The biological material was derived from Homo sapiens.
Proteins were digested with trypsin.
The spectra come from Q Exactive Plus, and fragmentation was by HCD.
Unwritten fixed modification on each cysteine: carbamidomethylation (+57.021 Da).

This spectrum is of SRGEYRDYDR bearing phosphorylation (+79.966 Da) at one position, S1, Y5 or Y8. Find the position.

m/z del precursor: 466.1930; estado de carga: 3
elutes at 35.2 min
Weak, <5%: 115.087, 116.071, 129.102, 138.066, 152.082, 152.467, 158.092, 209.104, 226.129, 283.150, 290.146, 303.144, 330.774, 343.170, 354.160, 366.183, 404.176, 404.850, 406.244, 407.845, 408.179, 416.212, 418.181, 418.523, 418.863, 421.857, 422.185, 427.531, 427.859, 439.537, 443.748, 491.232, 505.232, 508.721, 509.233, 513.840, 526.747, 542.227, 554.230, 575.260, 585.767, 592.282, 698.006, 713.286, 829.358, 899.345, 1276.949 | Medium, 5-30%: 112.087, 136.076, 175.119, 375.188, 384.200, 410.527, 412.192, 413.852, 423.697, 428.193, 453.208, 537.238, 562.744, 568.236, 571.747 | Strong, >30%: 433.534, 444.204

The site of modification is S1; the peptide is S[+79.9663]RGEYRDYDR. S1 fits y(6)++ at 444.204, y(7)++ at 508.721 and y(8)++ at 537.238; the alternative, Y5, fails to. Looking at y(6)++ at 444.204, y(3)+ at 453.208 and y(8)++ at 537.238, the match is with S1, not with Y8.

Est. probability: 0.99
Matched peaks:
  433.534 p-H3PO4+++
  444.204 y(6)++
  175.119 y(1)+
  412.192 b(4)-H3PO4+
  410.527 y(9)+++
  136.076 Imm-Y
  423.697 b(7)-H3PO4++
  112.087 Imm-R-NH3
  562.744 b(9)-H3PO4++
  453.208 y(3)+
  537.238 y(8)++
  568.236 y(4)+
  158.092 y(1)-NH3+
  290.146 y(2)+
  366.183 b(6)-H3PO4++
  226.129 b(2)-H3PO4+
  575.260 b(5)-H3PO4+
  354.160 y(5)-NH3++
  505.232 b(8)-H3PO4++
  343.170 int. RGE
  508.721 y(7)++
  283.150 b(3)-H3PO4+